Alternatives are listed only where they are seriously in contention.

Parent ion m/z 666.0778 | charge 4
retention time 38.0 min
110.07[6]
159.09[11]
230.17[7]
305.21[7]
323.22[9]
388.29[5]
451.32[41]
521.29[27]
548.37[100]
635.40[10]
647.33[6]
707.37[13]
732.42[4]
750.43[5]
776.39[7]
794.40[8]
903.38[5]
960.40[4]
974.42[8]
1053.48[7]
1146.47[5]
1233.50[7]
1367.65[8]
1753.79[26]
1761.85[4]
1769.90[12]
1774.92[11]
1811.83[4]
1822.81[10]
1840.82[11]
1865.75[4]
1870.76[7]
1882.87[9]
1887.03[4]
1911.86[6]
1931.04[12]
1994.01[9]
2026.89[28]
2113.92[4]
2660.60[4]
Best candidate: [+304.2071]-TDWSSGDASRPSSDSADSPK[+304.2071] (99%)
Modifications: a TMTpro tag on the N-terminus and a TMTpro tag on K20 | Molecular formula: C98[13C]14H175N27[15N]4O43 | Calculated monoisotopic mass: 2660.2811 Da | Bonds covered: 11 of 19 | Precursor neutral mass: 2660.282 Da | Order not fixed by the main ion series: T1-D2, S5-D7, A8-R10, P11-D14
Peak annotations: y2 at 548.37; y1 at 451.32; b17 at 2026.89; b2 at 521.29; b14 at 1753.79; b3 at 707.37; immonium W at 159.09; b15 at 1840.82; y3 at 635.40; b15-H2O at 1822.81; b10 at 1367.65; b4 at 794.40; b7 at 1053.48; b4-H2O at 776.39; cleaved tag at 305.21; b16 at 1911.86; y4 at 750.43; y4-H2O at 732.42; b18 at 2113.92

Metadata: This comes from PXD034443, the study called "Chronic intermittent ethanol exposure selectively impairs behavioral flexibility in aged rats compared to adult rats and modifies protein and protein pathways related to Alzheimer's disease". The sample was sourced from Rattus norvegicus. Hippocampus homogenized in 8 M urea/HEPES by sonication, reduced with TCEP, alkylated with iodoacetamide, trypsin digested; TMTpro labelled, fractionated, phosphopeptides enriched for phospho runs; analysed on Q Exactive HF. Experimental condition: material: hippocampus; time: young adult (8 weeks old at start); tmt mix: ethanol gavage and water gavage rats; fraction: 17. Protein cleavage by trypsin. The mass spectrometer used for acquisition was Q Exactive HF.